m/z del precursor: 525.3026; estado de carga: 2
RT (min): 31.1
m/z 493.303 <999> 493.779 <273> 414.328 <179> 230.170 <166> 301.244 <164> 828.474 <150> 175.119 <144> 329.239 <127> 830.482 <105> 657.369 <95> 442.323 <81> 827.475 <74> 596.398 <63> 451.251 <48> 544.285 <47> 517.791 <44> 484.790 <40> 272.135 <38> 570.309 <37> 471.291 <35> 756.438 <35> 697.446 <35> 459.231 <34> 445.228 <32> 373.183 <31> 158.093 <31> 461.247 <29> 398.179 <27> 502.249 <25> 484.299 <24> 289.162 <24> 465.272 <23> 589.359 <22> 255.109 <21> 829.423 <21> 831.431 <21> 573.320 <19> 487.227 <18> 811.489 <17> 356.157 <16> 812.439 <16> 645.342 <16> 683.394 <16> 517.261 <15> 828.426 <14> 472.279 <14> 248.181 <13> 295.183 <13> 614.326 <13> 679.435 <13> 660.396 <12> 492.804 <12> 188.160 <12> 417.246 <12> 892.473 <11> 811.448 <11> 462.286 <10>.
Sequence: (+229.16)-VIM(+15.99)ATNR
Confidence: 65%
Alternatives: (+229.16)-VLM(+15.99)ATNR (35%)
The I/L forms fit the peaks equally well.
Observed mass: 1048.591 Da
Peak identities for the first candidate: 158.093 y1-NH3, 175.119 y1, 230.170 whole tag, 272.135 y2-NH3, 289.162 y2, 301.244 a1, 329.239 b1, 373.183 y3-NH3, 414.328 a2, 442.323 b2, 461.247 y4, 493.303 precursor-CH4SO²⁺, 544.285 y5-CH4SO, 589.359 b3, 596.398 b4-CH4SO, 657.369 y6-CH4SO, 660.396 b4, 697.446 b5-CH4SO, 811.489 b6-CH4SO

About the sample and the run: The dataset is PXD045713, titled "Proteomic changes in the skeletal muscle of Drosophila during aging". The biological material was derived from Drosophila melanogaster. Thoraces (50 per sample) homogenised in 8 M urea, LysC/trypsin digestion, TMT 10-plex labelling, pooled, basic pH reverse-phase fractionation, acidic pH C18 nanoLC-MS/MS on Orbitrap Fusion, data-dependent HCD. Cleavage enzyme: trypsin. The mass spectrometer used was Orbitrap Fusion, with HCD as the fragmentation method.